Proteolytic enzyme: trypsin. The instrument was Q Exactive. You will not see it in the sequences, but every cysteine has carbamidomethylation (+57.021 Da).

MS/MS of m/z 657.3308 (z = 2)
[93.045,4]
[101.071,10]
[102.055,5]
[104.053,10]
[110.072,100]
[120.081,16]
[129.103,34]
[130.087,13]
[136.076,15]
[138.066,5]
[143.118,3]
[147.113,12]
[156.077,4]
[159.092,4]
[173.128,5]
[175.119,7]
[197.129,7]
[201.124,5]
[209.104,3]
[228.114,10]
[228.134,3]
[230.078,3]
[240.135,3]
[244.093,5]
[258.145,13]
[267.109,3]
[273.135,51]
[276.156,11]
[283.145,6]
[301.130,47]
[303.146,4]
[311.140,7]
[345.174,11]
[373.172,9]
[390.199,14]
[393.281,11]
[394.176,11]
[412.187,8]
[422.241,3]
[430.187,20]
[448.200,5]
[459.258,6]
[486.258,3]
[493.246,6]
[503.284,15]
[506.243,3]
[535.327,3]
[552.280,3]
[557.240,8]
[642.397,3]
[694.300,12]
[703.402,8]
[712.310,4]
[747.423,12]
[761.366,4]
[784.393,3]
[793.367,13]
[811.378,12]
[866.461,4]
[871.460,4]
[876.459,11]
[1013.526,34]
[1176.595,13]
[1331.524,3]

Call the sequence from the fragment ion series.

The neutral mass calculated from the precursor m/z 657.3308 and charge 2+ is 1312.647 Da.

The y-ion series, read from the C-terminus, with a start of 19.018 (water plus a proton):
y1 147.113: +128.095 = K
y2 276.156: +129.043 = E
y3 390.199: +114.043 = N
y4 503.284: +113.085 = L/I
y6 703.402: +200.118 = tentatively L/I + S, or T + V, order unknown
y7 866.461: +163.059 = Y
y8 1013.526: +147.065 = F
y9 1176.595: +163.069 = Y
End of the y ladder to MH+: 137.06 = H

We read the b series from the N-terminus, starting from a proton (1.007):
b2 301.130: +300.123 = tentatively H + Y, or N + W, order unknown
b3 448.200: +147.070 = F
b5 712.310: +264.110 = tentatively T + Y, order unknown
b6 811.378: +99.068 = V

Given the precursor mass, the b ion at 712.310 and the y ion at 703.402 break bonds that are 101.05 apart: T

The peptide assignment is HYFYTVLNEK, for which the calculated mass is 1312.645 Da. Note that the steps do not separate L from I.

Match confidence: very high
Annotation:
Imm-H	110.072
a2	273.135
b2	301.130
y8	1013.526
y1-H2O	129.103
b3-H2O	430.187
Imm-F	120.081
y4	503.284
Imm-Y	136.076
y3	390.199
b6-H2O	793.367
y2-H2O	258.145
y9	1176.595
y1-NH3	130.087
b6	811.378
b5-H2O	694.300
y1	147.113
internal FYT-H2O	394.176
y2	276.156
y3-NH3	373.172
y6	703.402
internal FYT	412.187
internal YF	311.140
internal YF-CO	283.145
internal TV	201.124
internal NE	244.093
internal TV-CO	173.128
b3	448.200
Imm-E	102.055
y7	866.461
b5	712.310
internal LN	228.134
y4-NH3	486.258